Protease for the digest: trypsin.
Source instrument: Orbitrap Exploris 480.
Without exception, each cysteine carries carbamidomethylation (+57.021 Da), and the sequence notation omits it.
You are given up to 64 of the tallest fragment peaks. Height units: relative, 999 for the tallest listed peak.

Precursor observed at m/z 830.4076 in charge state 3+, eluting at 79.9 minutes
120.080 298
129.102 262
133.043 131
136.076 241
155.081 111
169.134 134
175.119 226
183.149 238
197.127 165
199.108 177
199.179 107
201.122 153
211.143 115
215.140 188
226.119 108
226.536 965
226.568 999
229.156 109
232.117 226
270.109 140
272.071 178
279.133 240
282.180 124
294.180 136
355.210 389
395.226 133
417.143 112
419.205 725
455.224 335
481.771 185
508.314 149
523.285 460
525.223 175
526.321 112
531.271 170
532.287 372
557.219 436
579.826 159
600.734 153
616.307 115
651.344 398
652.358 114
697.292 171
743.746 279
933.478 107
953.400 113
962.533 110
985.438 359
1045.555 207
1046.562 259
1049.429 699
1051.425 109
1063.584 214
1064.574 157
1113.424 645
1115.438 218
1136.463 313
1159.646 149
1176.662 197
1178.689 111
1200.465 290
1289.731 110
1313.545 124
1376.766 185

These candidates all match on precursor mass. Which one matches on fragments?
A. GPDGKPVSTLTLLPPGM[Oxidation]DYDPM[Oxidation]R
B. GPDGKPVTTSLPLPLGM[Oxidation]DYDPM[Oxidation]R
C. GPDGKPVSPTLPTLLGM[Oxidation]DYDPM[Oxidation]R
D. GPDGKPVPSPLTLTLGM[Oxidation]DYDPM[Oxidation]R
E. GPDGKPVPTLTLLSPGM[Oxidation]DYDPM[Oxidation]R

E

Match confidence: 99%
Fragment annotation:
y1: 175.12
y3: 419.21
y5: 697.29
y9: 1113.42
y9++: 557.22
y10: 1200.47
y10++: 600.73
y11: 1313.55
b2: 155.08
b3: 270.11
b5: 455.22
b7: 651.34
b10: 962.53
b10++: 481.77
b11: 1063.58
b11++: 532.29
b12: 1176.66
b13: 1289.73
b14: 1376.77
y3-CH4SO: 355.21
y9-CH4SO: 1049.43
y9-CH4SO++: 525.22
y10-CH4SO: 1136.46
b11-H2O: 1045.56
b11-NH3: 1046.56
b11-H2O++: 523.29
b12-NH3: 1159.65
b12-H2O++: 579.83
internal PV-CO: 169.13
internal PV: 197.13
internal PT: 199.11
internal LS: 201.12
internal TL: 215.14
internal PVP: 294.18
internal PVPT: 395.23
internal PGM[Oxidation]D: 417.14
internal PVPTL: 508.31
internal PTLTL: 526.32
imm Y: 136.08